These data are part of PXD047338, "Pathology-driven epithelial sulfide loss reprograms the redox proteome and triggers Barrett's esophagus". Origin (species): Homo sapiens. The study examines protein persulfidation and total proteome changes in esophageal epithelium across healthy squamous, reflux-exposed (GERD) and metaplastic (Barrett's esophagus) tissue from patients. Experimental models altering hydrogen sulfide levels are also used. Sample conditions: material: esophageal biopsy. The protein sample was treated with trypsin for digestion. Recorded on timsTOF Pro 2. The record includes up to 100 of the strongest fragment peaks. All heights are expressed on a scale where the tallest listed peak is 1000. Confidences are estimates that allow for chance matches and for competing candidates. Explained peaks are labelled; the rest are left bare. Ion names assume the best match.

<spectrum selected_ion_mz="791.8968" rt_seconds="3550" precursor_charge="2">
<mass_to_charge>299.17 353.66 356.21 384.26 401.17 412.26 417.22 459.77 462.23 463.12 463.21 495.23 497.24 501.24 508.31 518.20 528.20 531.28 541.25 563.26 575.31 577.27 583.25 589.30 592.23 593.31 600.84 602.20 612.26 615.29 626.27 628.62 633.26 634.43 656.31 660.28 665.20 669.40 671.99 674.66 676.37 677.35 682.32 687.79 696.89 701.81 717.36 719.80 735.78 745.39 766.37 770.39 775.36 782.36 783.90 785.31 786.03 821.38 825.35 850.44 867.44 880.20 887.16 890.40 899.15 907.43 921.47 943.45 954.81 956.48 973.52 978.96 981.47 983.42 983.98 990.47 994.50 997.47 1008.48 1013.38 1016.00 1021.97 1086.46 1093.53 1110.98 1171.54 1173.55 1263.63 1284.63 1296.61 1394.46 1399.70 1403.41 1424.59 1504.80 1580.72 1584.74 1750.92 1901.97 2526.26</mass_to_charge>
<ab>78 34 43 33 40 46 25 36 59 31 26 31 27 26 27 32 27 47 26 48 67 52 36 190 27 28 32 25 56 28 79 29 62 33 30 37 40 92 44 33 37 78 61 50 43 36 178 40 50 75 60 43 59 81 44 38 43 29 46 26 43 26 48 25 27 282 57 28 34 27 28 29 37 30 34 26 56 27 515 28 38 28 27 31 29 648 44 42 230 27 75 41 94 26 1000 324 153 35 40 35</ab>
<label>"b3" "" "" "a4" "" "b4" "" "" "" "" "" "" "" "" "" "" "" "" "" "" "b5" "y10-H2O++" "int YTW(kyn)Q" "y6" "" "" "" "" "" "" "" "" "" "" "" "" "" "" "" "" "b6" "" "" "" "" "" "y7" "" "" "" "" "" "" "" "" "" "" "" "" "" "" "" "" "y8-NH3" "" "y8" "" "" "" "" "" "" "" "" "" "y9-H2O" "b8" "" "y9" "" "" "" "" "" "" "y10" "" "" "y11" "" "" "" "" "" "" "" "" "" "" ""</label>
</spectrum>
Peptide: GQIIYTW(kyn)QGANATR (confidence 0.40)
Observed mass: 1581.779 Da